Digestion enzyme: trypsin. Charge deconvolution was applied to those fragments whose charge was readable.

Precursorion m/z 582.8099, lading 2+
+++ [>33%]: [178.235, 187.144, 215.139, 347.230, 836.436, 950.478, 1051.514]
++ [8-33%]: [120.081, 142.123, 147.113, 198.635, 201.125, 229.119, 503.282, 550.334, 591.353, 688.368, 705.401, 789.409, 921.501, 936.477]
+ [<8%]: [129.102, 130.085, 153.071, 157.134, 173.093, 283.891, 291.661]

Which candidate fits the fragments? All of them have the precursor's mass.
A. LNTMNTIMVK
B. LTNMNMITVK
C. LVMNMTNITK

B, sequence LTNMNMITVK.

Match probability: 99%
Ion assignments: 147.113 [y1], 347.230 [y3], 591.353 [y5], 705.401 [y6], 836.436 [y7], 950.478 [y8], 215.139 [b2], 129.102 [y1-H2O], 130.085 [y1-NH3], 688.368 [y6-NH3], 187.144 [a2], 201.125 [TV internal]